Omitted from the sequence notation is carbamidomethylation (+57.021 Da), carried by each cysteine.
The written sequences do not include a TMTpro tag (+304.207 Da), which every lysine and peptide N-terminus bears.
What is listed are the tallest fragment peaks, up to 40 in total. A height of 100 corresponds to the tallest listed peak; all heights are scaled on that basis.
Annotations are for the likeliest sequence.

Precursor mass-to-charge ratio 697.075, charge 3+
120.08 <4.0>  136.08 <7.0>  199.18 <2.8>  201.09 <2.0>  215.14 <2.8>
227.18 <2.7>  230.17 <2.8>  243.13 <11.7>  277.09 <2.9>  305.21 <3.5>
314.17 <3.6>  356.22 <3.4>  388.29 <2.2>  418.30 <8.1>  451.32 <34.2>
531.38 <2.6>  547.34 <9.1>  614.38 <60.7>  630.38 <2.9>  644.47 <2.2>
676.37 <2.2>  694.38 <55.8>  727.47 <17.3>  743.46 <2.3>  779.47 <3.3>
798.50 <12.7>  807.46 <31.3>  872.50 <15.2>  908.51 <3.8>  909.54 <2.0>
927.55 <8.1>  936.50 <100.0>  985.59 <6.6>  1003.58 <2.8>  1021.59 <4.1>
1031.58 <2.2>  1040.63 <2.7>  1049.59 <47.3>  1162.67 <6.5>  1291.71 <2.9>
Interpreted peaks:
  936.50 b5
  614.38 y2
  694.38 b3
  1049.59 b6
  451.32 y1
  807.46 b4
  727.47 y3
  872.50 b5-CH4SO
  798.50 y4
  243.13 int. LE
  547.34 b2
  418.30 b1
  927.55 y5
  136.08 imm(Y)
  985.59 b6-CH4SO
  1162.67 b7
  1021.59 a6
  908.51 a5
  314.17 int. IEA
  305.21 intact tag
  356.22 int. LEI
  779.47 a4
  1291.71 b8
  277.09 int. EM[Oxidation]
  630.38 b3-CH4SO
  199.18 int. II-CO
  215.14 int. LE-CO
  1040.63 y6
  227.18 int. II
  743.46 b4-CH4SO
  676.37 b3-H2O
  1031.58 b6-H2O
  909.54 y5-H2O
  201.09 int. EA
Likeliest peptide: LEM[Oxidation]LEIIEAIYK (99%)
PTMs: oxidation on M3; Theoretical neutral mass: 2088.2038 Da; Intensity explained: 97%; Neutral mass: 2088.203 Da; Order not fixed by the main ion series: none

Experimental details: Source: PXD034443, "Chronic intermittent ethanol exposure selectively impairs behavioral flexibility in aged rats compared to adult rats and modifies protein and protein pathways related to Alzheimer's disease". Organism: Rattus norvegicus. Conditions of this sample: material: hippocampus; time: aged (70 weeks old at start); tmt mix: ethanol gavage and water gavage rats; fraction: 13. For digestion, trypsin was used. Acquired on Q Exactive HF.